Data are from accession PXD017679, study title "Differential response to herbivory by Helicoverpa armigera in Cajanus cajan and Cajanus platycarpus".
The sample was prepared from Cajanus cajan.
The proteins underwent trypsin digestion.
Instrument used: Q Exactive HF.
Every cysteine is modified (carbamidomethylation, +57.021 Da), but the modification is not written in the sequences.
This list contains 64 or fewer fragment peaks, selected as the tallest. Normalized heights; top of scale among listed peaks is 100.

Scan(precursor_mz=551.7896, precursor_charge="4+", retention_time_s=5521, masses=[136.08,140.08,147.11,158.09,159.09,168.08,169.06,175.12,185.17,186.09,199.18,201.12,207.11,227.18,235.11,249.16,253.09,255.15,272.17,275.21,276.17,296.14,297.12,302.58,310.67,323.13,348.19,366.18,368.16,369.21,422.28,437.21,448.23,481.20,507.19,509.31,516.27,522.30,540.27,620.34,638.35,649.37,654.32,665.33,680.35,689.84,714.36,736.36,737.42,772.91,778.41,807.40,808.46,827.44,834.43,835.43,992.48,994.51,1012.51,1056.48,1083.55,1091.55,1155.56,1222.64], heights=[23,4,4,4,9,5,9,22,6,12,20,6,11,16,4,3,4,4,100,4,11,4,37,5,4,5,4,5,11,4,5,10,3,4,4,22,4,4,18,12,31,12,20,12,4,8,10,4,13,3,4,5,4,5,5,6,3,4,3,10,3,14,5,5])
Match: QGQAYIALHDIDAAVESFKK (high)
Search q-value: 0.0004 | Source protein: peptidylprolyl isomerase (KK1_020560, A0A151UAH7) | Protein positions: 304-323 | Protein's organism: Cajanus cajan | Measured neutral mass: 2203.129 Da | Stretches of unproven order: Q1-G2, Q3-L8, D10-I11, D12-A13
Fragment annotation: 136.08 -> immonium Y, 147.11 -> y1, 158.09 -> a2, 168.08 -> b2-H2O, 169.06 -> b2-NH3, 186.09 -> b2, 207.11 -> internal AY-CO, 235.11 -> internal AY, 253.09 -> internal HD, 275.21 -> y2, 276.17 -> internal FK, 296.14 -> b3-H2O, 297.12 -> b3-NH3, 310.67 -> y5-H2O++, 348.19 -> internal AYI, 366.18 -> internal LHD, 368.16 -> b4-NH3, 369.21 -> y6++, 422.28 -> y3, 437.21 -> internal ALHD, 481.20 -> internal HDID, 509.31 -> y4, 540.27 -> b10-H2O++, 620.34 -> y5-H2O, 638.35 -> y5, 654.32 -> b12-H2O++, 680.35 -> y12++, 689.84 -> b13-H2O++, 714.36 -> b7-H2O, 737.42 -> y6, 808.46 -> y7, 827.44 -> b8-H2O, 994.51 -> y9, 1222.64 -> y11